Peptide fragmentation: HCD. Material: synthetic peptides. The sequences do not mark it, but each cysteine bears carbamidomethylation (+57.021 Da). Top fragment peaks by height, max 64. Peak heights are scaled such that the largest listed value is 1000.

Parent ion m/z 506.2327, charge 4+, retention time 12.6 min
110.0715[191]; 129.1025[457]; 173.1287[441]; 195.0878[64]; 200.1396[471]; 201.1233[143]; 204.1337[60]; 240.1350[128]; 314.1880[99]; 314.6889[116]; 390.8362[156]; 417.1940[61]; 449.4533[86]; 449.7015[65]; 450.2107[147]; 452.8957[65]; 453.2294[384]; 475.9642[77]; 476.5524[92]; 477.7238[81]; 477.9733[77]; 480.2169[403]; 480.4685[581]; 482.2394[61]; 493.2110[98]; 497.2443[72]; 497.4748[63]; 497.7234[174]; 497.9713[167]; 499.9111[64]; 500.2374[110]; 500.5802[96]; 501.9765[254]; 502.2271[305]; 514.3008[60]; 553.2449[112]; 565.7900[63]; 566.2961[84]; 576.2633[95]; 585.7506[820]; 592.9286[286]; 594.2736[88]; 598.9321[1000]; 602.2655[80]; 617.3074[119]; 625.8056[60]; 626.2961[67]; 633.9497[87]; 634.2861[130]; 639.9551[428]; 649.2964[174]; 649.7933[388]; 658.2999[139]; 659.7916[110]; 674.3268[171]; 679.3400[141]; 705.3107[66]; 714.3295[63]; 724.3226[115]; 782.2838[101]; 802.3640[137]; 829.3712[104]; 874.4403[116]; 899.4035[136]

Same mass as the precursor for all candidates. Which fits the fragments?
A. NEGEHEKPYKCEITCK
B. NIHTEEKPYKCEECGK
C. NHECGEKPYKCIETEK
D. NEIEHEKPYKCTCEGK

Candidate B. Matches among the b and y ions: 0 for A, 12 for B, 0 for C and 2 for D.

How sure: 0.99
Identified fragments:
imm. H	110.0715
y1-H2O	129.1025
a2	200.1396
y2	204.1337
y9^3+	390.8362
y14^4+	449.4533
y14^4+ 13C	449.7015
y11^3+	476.5524
y15^4+	477.7238
y15^4+ 13C	477.9733
y4	493.2110
precursor-NH3^4+	501.9765
precursor-NH3^4+ 13C	502.2271
y13^3+	553.2449
y9^2+	585.7506
y14^3+	598.9321
y10^2+	649.7933
y11-H2O^2+	705.3107
y11^2+	714.3295
b6	724.3226
y6	782.2838
y13^2+	829.3712